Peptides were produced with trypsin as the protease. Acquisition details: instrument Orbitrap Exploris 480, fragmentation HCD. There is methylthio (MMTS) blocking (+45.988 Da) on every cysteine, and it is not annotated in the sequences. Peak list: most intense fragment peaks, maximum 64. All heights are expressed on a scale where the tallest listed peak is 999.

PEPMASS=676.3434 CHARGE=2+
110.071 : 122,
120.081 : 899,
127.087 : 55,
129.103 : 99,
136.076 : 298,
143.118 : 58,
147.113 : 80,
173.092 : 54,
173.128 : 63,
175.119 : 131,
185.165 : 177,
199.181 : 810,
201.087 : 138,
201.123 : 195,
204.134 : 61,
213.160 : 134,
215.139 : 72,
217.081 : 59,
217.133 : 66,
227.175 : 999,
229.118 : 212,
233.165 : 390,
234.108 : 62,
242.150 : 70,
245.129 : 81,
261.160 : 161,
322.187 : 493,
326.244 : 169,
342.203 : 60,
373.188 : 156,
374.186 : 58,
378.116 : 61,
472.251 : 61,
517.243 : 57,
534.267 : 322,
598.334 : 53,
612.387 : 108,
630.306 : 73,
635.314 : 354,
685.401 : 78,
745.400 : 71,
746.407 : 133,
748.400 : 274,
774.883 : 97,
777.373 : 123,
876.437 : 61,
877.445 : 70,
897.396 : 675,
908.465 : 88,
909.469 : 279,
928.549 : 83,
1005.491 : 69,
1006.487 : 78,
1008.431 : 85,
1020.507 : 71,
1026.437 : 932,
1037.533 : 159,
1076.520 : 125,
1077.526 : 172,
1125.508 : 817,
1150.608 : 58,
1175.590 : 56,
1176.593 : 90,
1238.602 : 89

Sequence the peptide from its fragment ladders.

Precursor m/z 676.3434 at 2+ works out to 1350.672 Da neutral mass.

Beginning at water plus a proton (19.018), read the y ions from the C-terminus:
y1 175.119: +156.101 = R
y2 322.187: +147.068 = F
y4 534.267: +212.080 = a mass that would fit D + P
y5 635.314: +101.047 = T
y6 748.400: +113.086 = L/I
y7 897.396: +148.996 = C(+45.99)
y8 1026.437: +129.041 = E
y9 1125.508: +99.071 = V
y10 1238.602: +113.094 = L/I
Step from the last y ion to MH+: 113.08 = L/I

b series from the N-terminal end, starting value H+ (1.007):
b2 227.175: +226.168 = possibly L/I + L/I
b3 326.244: +99.069 = V

So far the sequence reads LLVECLT<gap 212.080>FR, with masses in place of the unread parts. Each L may be isoleucine.

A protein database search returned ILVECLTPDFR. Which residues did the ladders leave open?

PD weighs 212.080, for the gap of 212.080.
The peptide's calculated mass is 1350.668 Da.

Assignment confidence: near certain
Annotation: b2 = 227.175 | y8 = 1026.437 | imm(F) = 120.081 | y9 = 1125.508 | a2 = 199.181 | y7 = 897.396 | y2 = 322.187 | y5 = 635.314 | y4 = 534.267 | y6 = 748.400 | VE internal = 229.118 | VE-CO internal = 201.123 | LV-CO internal = 185.165 | b3 = 326.244 | LV internal = 213.160 | y1 = 175.119 | y10 = 1238.602 | y8-H2O = 1008.431 | LT internal = 215.139 | VEC internal = 378.116 | LVE internal = 342.203 | y4-NH3 = 517.243